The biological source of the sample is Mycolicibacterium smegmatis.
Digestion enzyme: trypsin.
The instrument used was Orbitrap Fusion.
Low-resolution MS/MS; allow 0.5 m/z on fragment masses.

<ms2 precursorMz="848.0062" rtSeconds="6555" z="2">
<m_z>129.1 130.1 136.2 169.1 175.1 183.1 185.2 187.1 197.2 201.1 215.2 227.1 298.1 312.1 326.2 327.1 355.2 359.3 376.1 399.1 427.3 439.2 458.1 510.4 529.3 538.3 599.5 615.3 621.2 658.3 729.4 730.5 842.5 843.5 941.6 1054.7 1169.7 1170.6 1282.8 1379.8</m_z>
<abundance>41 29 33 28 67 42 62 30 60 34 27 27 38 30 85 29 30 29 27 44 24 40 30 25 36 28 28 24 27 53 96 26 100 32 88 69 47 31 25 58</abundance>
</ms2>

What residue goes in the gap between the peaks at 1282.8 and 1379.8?
Gap: 97.0 | Match: proline (P) | Residue mass: 97.1

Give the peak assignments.
mz,ion
175.1,y(1)
359.3,y(3)
529.3,y(5)
658.3,y(6)
729.4,y(7)
842.5,y(8)
941.6,y(9)
1054.7,y(10)
1169.7,y(11)
1282.8,y(12)
1379.8,y(13)
215.2,b(2)
197.2,b(2)-H2O
298.1,b(3)-H2O
187.1,a(2)
730.5,y(7) M+1
843.5,y(8) M+1
1170.6,y(11) M+1

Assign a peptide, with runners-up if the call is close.
#1 ITTPLDLVLAEAVLAR - confident

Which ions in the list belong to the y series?
y1, y3, y5, y6, y7, y8, y9, y10, y11, y12 and y13.

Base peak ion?
m/z 842.5 represents y(8), namely the last 8 residues (LAEAVLAR), charge 1+.

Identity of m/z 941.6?
m/z: 941.6 | Ion: y(9) | Description: the last 9 residues (VLAEAVLAR), charge 1+

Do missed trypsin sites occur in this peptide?
Zero missed sites.